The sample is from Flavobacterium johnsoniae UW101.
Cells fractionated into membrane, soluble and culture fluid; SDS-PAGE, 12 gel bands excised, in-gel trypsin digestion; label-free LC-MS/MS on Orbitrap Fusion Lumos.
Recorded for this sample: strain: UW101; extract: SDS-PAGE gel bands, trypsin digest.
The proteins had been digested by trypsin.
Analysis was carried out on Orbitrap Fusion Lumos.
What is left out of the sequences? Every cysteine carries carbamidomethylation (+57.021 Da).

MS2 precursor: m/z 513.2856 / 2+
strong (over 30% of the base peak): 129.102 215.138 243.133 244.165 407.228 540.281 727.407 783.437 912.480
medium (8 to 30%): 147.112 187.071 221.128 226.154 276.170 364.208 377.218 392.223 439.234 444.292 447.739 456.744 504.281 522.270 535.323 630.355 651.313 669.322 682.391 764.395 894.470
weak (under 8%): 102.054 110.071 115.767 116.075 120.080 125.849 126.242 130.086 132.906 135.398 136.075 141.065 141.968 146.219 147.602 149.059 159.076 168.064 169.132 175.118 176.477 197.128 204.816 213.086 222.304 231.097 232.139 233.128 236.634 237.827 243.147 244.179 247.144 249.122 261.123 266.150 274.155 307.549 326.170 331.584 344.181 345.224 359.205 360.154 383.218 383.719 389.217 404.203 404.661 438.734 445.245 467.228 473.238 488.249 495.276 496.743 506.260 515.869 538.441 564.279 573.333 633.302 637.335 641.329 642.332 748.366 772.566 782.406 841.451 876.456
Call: IETFKYPK
Confidence in the match: very high
Close rivals: none found
Mods: none
Molecular formula: C50H76N10O13
Calculated mass: 1024.5593 Da
Mass error: -2.6 ppm
Intensity explained: 73%
Bonds covered: 7 of 7
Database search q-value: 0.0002
Residues whose order the peaks leave open: none
Peak labels: 102.054: E immonium | 120.080: F immonium | 129.102: y1-H2O | 130.086: y1-NH3 | 136.075: Y immonium | 147.112: y1 | 213.086: int(ET-H2O) | 215.138: a2 | 221.128: int(TF-CO) | 226.154: y2-H2O | 231.097: int(ET) | 233.128: int(YP-CO) | 243.133: b2 | 244.165: y2 | 249.122: int(TF) | 261.123: int(YP) | 276.170: int(FK) | 326.170: b3-H2O | 344.181: b3 | 359.205: int(TFK-H2O) | 377.218: int(TFK) | 383.218: y6-H2O++ | 389.217: y3-H2O | 392.223: y6++ | 407.228: y3 | 439.234: int(FKY) | 447.739: y7-H2O++ | 456.744: y7++ | 473.238: b4-H2O | 504.281: p-H2O++ | 506.260: int(ETFK) | 535.323: y4 | 540.281: int(TFKY) | 682.391: y5 | 764.395: b6-H2O | 782.406: b6 | 783.437: y6 | 894.470: y7-H2O | 912.480: y7
Likely interfering peptide: GENPGEVIGR, 2+, precursor 514.26. Ions: 175.118: y1 | 187.071: b2 | 232.139: y2 | 345.224: y3 | 444.292: y4 | 573.333: y5 | 630.355: y6 | 727.407: y7 | 841.451: y8